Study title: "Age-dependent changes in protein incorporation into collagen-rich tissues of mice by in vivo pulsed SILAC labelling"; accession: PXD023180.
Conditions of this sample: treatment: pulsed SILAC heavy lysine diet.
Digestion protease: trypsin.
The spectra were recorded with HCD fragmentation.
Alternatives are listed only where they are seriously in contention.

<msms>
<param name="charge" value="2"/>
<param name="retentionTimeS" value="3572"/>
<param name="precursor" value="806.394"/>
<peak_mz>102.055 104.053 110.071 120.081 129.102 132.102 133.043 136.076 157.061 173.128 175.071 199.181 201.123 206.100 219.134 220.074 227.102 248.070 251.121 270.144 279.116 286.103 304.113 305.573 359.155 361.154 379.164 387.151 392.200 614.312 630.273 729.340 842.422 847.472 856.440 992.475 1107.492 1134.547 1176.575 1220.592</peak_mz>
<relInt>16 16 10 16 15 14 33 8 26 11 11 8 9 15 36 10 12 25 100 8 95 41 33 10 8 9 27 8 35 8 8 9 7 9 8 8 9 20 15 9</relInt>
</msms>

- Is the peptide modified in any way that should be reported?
  Yes. The peptide carries the following: carbamidomethylation on C12.

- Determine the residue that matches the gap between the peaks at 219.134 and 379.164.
  A difference of 160.030 is observed; it matches cysteine (C) with carbamidomethylation, residue mass 160.031.

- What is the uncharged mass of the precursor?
  1610.773 Da, i.e. (m/z − 1.00728) × 2.

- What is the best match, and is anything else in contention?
  - MFIIDKVDGDVC[+57.0215]SL, probability 0.99

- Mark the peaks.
  y1	132.102
y2	219.134
y3	379.164
y9	992.475
y10	1107.492
y11	1220.592
b2	279.116
b3	392.200
b7	847.472
b10	1134.547
y2-H2O	201.123
y3-H2O	361.154
a2	251.121
internal C[+57.0215]S-CO	220.074
internal C[+57.0215]S	248.070
internal VDGD	387.151
M immonium	104.053
F immonium	120.081
C(cam) immonium	133.043